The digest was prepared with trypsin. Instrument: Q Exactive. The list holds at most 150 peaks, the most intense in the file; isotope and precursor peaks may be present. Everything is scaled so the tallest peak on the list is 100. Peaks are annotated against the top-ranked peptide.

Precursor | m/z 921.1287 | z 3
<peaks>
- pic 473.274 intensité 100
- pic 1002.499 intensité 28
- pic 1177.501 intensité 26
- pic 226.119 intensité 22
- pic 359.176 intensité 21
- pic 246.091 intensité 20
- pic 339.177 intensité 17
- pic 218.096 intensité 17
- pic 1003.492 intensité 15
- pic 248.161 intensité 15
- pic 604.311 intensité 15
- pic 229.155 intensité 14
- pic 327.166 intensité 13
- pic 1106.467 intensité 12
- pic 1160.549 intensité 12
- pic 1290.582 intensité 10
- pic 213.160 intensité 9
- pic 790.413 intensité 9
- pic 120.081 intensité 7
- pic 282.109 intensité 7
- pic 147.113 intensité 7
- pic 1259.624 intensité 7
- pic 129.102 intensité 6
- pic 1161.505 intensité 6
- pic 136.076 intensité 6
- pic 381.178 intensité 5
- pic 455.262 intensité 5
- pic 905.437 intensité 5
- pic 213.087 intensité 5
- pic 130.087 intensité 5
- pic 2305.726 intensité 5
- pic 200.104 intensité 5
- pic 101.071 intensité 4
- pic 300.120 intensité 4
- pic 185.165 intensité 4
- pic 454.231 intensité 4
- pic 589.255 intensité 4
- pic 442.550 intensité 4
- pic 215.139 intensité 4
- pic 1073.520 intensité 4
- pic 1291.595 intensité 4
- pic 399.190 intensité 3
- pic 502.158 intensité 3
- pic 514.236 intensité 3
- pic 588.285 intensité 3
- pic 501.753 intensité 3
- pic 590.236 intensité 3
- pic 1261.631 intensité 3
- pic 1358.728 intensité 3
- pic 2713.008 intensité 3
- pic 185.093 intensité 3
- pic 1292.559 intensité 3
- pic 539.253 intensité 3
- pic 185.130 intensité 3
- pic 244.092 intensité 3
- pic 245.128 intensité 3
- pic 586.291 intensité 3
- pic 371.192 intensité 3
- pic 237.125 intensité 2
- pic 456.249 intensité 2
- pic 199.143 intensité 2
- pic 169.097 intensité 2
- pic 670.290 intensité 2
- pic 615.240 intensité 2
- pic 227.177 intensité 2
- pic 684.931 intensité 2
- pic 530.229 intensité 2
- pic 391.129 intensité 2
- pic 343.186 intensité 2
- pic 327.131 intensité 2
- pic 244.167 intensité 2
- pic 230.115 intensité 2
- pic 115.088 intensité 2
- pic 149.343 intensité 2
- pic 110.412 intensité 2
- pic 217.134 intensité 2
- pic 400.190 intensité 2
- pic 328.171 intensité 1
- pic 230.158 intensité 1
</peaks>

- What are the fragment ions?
  147.113: y1
248.161: y2
473.274: y4
604.311: y5
790.413: y7
905.437: y8
1002.499: y9
501.753: y9++
1073.520: y10
1160.549: y11
1259.624: y12
246.091: b2
359.176: b3
588.285: b6
1106.467: b11
1177.501: b12
1290.582: b13
129.102: y1-H2O
130.087: y1-NH3
455.262: y4-H2O
456.249: y4-NH3
586.291: y5-H2O
343.186: y6-H2O++
218.096: a2
169.097: int. AP
185.093: int. PD-CO
185.130: int. AI
185.165: int. LV-CO
199.143: int. VV
200.104: int. AQ
213.087: int. PD
213.160: int. LV
215.139: int. IT
226.119: int. PQ
227.177: int. IL
230.115: int. QT
244.092: int. DGA
282.109: int. PDS-H2O
300.120: int. PDS
327.166: int. PQT
328.171: int. VMP
391.129: int. QM[+15.9949]D
399.190: int. PDSV
530.229: int. PDSVM
101.071: imm(Q)
400.190: int. PDSV iso1
1291.595: b13 iso1

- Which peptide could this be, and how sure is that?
  NMITGAAQM[+15.9949]DGAILVVSAPDSVMPQTK
Estimated confidence: high, 99%
Lower-ranked matches: -

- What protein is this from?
  Elongation factor Tu (tuf, A0AA87NW34, Treponema medium), residues 91 to 117.

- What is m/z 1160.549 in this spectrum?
  The ion at m/z 1160.549 is y11, corresponding to the last 11 residues (SAPDSVMPQTK), charge 1+.

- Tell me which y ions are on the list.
  y1, y2, y4, y5, y7, y8, y9, y10, y11 and y12.

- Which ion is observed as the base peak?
  At m/z 473.274: y4, corresponding to the last 4 residues (PQTK), charge 1+.